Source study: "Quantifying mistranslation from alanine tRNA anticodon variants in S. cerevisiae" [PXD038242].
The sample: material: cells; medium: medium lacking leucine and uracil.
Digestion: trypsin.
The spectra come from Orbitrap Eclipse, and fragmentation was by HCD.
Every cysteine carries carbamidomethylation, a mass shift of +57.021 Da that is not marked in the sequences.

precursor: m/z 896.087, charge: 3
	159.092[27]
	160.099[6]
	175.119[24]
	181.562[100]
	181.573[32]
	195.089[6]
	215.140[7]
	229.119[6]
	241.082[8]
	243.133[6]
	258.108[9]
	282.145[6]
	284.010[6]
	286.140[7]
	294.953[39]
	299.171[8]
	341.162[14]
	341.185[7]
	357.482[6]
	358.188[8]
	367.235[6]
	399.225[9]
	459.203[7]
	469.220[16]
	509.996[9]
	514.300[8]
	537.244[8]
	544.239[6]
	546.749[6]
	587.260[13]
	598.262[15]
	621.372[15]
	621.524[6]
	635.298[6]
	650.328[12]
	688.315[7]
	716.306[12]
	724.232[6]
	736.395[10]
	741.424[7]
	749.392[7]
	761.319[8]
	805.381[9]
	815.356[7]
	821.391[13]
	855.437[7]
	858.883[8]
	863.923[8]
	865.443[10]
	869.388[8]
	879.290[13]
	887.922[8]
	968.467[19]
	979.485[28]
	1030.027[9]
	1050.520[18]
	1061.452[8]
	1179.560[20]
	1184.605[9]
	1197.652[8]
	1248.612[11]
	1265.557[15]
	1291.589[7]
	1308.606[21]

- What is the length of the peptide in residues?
  Peptide length = 22 residues.

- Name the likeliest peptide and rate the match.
  GHNDLIGNWEEIEEANEDYK[Acetyl]LR, very high

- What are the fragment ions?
  979.485 is y7, 159.092 is imm. W, 175.119 is y1, 1308.606 is y10, 1179.560 is y9, 1050.520 is y8, 1265.557 is b11, 621.372 is y4, 821.391 is b8, 650.328 is b6, 736.395 is y5, 865.443 is y6, 399.225 is internal DLIG, 537.244 is b5, 1291.589 is y10-NH3, 195.089 is b2

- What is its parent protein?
  Uncharacterized protein YFR016C (YFR016C, P43597), residues 1205 to 1226.

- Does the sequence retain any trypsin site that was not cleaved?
  None.

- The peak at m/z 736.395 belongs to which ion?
  That's y5 at m/z 736.395, in other words the last 5 residues (DYKLR), charge 1+.

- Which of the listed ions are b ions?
  b2, b5, b6, b8 and b11.